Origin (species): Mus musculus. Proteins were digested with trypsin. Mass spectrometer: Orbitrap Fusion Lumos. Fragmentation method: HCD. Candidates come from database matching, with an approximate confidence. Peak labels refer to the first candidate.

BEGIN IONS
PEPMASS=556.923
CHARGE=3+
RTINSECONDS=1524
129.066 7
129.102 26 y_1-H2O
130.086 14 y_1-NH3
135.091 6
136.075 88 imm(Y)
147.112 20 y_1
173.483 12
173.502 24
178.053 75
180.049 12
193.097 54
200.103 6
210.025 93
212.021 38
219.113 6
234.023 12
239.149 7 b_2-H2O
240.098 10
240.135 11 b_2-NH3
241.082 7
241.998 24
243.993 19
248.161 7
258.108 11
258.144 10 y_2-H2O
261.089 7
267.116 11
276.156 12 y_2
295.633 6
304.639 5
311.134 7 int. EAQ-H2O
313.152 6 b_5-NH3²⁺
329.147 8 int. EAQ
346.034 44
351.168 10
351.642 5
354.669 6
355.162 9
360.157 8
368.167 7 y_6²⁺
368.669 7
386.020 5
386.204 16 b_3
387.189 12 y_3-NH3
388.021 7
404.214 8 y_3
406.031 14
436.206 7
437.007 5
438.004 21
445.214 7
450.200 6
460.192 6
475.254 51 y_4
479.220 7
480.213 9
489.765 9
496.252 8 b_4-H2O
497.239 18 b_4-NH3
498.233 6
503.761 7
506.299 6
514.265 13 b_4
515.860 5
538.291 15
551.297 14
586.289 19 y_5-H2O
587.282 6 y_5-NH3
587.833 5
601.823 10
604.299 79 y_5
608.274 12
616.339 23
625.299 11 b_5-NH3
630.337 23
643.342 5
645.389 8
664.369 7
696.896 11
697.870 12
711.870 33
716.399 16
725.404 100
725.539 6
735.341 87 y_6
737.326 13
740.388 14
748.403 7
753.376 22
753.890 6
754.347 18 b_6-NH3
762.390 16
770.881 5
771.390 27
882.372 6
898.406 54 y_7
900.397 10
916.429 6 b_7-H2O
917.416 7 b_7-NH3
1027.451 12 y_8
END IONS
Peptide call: QKEQQEYMEAQEK
P(correct): 0.99
Modified residues: none
Theoretical neutral mass: 1667.7461 Da
Share of listed intensity explained: 37%
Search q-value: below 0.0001
Residues whose order the peaks leave open: Q1-E3